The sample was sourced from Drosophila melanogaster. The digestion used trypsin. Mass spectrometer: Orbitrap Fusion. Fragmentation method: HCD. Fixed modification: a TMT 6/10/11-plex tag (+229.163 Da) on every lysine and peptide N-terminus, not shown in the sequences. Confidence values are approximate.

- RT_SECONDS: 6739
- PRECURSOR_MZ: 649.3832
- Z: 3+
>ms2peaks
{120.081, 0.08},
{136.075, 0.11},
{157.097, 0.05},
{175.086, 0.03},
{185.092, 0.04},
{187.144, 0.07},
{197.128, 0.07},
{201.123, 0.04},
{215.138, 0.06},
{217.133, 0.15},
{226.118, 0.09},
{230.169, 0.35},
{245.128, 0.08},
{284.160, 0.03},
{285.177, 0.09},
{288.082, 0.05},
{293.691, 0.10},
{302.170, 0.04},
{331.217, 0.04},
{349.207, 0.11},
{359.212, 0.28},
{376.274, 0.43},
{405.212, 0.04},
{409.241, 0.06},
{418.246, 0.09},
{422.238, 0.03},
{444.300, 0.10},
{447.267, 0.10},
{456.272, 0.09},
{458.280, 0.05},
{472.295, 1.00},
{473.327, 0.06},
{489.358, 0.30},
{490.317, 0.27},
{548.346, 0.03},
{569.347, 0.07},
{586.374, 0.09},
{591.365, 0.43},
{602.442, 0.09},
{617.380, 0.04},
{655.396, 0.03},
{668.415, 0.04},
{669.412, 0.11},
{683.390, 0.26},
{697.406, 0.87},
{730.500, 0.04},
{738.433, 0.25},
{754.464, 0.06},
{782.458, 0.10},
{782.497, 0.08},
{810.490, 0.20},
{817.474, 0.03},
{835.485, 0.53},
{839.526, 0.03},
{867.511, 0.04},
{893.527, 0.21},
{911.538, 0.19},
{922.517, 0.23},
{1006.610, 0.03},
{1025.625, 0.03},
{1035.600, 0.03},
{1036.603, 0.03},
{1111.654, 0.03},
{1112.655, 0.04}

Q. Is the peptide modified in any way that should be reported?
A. Negative.

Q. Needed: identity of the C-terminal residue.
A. Lysine [K].

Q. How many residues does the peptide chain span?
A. 13 residues.

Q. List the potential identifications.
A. {"ELPQITISPFTNK": "almost certain, 99%"}

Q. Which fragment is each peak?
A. 472.30 (b2) | 697.41 (b4) | 835.49 (y5) | 591.37 (y3) | 376.27 (y1) | 230.17 (whole tag) | 359.21 (b1) | 490.32 (y2) | 738.43 (y4) | 922.52 (y6) | 893.53 (b6-H2O) | 810.49 (b5) | 911.54 (b6) | 217.13 (int. PF-CO) | 669.41 (a4) | 444.30 (a2) | 226.12 (int. PQ) | 418.25 (y5++) | 245.13 (int. PF) | 120.08 (imm F) | 782.50 (a5) | 569.35 (b3) | 187.14 (int. IT-CO) | 197.13 (int. IT-H2O) | 215.14 (int. IT) | 409.24 (y5-H2O++) | 157.10 (int. SP-CO) | 302.17 (int. TIS) | 331.22 (a1) | 185.09 (int. SP) | 201.12 (int. IS) | 1112.66 (b8 13C) | 1036.60 (y7 13C) | 1111.65 (b8) | 1035.60 (y7) | 817.47 (y5-H2O) | 284.16 (int. TIS-H2O) | 1006.61 (b7-H2O)

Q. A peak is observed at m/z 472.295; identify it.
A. The peak at m/z 472.295 is b2: the first 2 residues (EL), charge 1+.

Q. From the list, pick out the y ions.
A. y1, y2, y3, y4, y5, y6 and y7.